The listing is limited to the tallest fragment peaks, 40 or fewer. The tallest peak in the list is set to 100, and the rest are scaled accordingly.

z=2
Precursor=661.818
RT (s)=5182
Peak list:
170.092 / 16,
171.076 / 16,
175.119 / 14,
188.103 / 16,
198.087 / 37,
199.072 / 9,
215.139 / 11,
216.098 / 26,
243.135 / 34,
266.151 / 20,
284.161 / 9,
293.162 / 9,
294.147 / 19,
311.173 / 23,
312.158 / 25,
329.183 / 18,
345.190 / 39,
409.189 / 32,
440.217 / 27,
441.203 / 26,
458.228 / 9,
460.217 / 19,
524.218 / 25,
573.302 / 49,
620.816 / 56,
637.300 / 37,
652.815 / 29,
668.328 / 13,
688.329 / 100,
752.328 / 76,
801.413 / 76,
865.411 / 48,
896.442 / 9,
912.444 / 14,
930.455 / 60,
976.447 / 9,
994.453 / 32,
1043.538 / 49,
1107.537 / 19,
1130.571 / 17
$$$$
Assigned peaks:
* 175.119 = y1
* 409.189 = y3
* 524.218 = y4
* 637.300 = y5
* 752.328 = y6
* 865.411 = y7
* 994.453 = y8
* 1107.537 = y9
* 216.098 = b2
* 329.183 = b3
* 458.228 = b4
* 345.190 = y3-CH4SO
* 460.217 = y4-CH4SO
* 573.302 = y5-CH4SO
* 688.329 = y6-CH4SO
* 801.413 = y7-CH4SO
* 930.455 = y8-CH4SO
* 976.447 = y8-H2O
* 1043.538 = y9-CH4SO
* 1130.571 = y10-CH4SO
* 198.087 = b2-H2O
* 199.072 = b2-NH3
* 311.173 = b3-H2O
* 312.158 = b3-NH3
* 440.217 = b4-H2O
* 441.203 = b4-NH3
* 668.328 = b6-H2O
* 896.442 = b8-H2O
* 188.103 = a2
* 652.815 = p-H2O++
* 215.139 = int LE-CO
* 243.135 = int LE
Proposed peptide: QSLEIDLDSM[Oxidation]R
Estimated probability: 99%
Runners-up: none in contention
Formula: C53H91N15O22S
Calculated monoisotopic mass: 1321.6184 Da
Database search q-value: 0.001
Source protein: Keratin, type I cytoskeletal 18 (KRT18, P05783)
Neutral mass: 1321.621 Da

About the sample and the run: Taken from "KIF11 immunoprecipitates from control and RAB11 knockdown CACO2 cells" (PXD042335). Source species: Homo sapiens. Sample conditions: strain: Caco2; material: cell lysate immunoprecipitate. Digestion: trypsin. The fragmentation method was HCD, and the measurements were made on Q Exactive HF.